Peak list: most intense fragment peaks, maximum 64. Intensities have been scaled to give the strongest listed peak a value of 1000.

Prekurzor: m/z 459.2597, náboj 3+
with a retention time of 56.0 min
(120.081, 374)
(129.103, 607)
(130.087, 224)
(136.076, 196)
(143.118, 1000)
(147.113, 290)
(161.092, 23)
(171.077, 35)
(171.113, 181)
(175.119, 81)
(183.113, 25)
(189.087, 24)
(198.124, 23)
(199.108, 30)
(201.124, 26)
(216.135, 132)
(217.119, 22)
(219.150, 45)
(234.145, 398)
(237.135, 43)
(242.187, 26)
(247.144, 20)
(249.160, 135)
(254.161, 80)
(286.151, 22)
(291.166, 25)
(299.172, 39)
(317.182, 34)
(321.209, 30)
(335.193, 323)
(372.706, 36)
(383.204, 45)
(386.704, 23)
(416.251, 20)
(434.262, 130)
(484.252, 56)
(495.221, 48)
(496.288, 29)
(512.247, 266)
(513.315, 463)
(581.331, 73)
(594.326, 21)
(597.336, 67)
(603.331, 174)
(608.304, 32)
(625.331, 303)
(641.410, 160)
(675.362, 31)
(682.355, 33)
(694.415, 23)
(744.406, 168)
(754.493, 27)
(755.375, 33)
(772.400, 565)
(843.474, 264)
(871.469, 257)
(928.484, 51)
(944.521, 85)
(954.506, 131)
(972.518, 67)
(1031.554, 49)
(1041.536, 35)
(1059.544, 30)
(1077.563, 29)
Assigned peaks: 147.113 is y1; 234.145 is y2; 335.193 is y3; 434.262 is y4; 581.331 is y5; 291.166 is y5 2+; 694.415 is y6; 603.331 is y10 2+; 171.113 is b2; 682.355 is b6; 129.103 is y1-H2O; 130.087 is y1-NH3; 216.135 is y2-H2O; 217.119 is y2-NH3; 317.182 is y3-H2O; 416.251 is y4-H2O; 594.326 is y10-H2O 2+; 143.118 is a2; 161.092 is int. TS-CO; 171.077 is int. TS-H2O; 183.113 is int. VT-H2O; 189.087 is int. TS; 201.124 is int. VT; 219.150 is int. FV-CO; 247.144 is int. FV; 254.161 is int. PR; 286.151 is int. RE; 383.204 is int. PRE; 512.247 is int. PREE; 625.331 is int. PREEL; 772.400 is int. PREELF; 120.081 is immonium F
Best candidate: AVPREELFVTSK, very strong
Molecular formula: C62H102N16O19
Precursor mass error: +4.8 ppm
Intensity explained: 67%
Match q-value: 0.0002
Precursor neutral mass: 1374.757 Da
Residues the ladder does not order: A1-V2, P3-E6

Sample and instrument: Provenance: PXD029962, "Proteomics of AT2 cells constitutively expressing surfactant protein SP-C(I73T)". Species: Mus musculus. Experimental condition: strain: C57BL/6J; material: isolated lung alveolar type 2 cells; genotype: wild type (WT/CreERT). The proteins had been digested by trypsin. The measurements used Q Exactive HF as the mass spectrometer and HCD for fragmentation.